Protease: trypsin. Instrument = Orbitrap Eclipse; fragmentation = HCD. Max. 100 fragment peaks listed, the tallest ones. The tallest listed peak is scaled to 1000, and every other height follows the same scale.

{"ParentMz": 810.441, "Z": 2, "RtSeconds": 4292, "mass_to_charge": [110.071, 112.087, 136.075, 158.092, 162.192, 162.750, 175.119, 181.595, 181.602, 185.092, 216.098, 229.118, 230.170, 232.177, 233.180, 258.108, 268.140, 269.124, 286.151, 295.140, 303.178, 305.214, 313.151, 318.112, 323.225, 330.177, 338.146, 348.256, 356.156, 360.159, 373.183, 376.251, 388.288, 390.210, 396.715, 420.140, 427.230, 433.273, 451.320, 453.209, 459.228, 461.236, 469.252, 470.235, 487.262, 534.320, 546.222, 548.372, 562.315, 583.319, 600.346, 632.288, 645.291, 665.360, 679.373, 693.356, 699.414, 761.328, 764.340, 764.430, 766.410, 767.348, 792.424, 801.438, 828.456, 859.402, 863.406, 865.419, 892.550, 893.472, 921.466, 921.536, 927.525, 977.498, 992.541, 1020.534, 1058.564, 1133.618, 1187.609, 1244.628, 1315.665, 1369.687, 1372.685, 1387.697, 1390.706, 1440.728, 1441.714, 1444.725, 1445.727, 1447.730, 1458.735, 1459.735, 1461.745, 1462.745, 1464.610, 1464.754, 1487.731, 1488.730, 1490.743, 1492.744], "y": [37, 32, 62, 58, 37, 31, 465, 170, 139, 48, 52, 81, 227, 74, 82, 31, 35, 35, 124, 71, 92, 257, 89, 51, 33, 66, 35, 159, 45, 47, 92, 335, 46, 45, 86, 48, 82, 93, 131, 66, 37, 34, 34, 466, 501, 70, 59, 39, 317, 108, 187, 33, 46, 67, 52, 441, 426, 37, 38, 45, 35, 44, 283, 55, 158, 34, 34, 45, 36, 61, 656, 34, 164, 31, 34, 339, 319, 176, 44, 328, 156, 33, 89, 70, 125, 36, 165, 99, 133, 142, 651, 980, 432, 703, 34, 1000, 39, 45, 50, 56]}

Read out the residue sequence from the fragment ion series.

The precursor appears at m/z 810.441 with charge 2+; its neutral mass is 1618.867 Da.

y ladder from the C-terminus, baseline water + proton = 19.018:
y1 175.119: +156.101 = R
y2 303.178: +128.059 = Q
y3 390.210: +87.032 = S
y4 487.262: +97.052 = P
y5 600.346: +113.084 = L/I
y6 699.414: +99.068 = V
y7 828.456: +129.042 = E
y8 927.525: +99.069 = V
y9 1058.564: +131.039 = M
y10 1187.609: +129.045 = E
y11 1244.628: +57.019 = G
MH+ minus the last y ion: 375.25 = A with the terminal +304.21

From the N-terminus, the b series, with one proton (1.007) as its origin:
b1 376.251: +375.244 = A with the terminal +304.21
b2 433.273: +57.022 = G
b3 562.315: +129.042 = E
b4 693.356: +131.041 = M
b5 792.424: +99.068 = V
b6 921.466: +129.042 = E
b7 1020.534: +99.068 = V
b8 1133.618: +113.084 = L/I

Answer: the peptide is (+304.21)-AGEMVEVLPSQR, with calculated mass 1618.867 Da. Telling L from I takes more than these masses.

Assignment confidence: 99%
Peaks accounted for:
imm R-NH3	112.087
y1-NH3	158.092
y1	175.119
int(PS)	185.092
int(SQ)	216.098
int(VE)	229.118
y2-NH3	286.151
int(PSQ-H2O)	295.140
y2	303.178
tag ion	305.214
int(PSQ)	313.151
int(GEM)	318.112
a1	348.256
int(EMV)	360.159
y3-NH3	373.183
b1	376.251
y3	390.210
b2	433.273
int(MVEV)	459.228
y4-H2O	469.252
y4-NH3	470.235
y4	487.262
a3	534.320
b3	562.315
y5-NH3	583.319
y5	600.346
a4	665.360
b4	693.356
y6	699.414
a5	764.430
b5	792.424
prec-H2O++	801.438
y7	828.456
a6	893.472
b6	921.466
y8	927.525
a7	992.541
b7	1020.534
y9	1058.564
b8	1133.618
y10	1187.609
y11	1244.628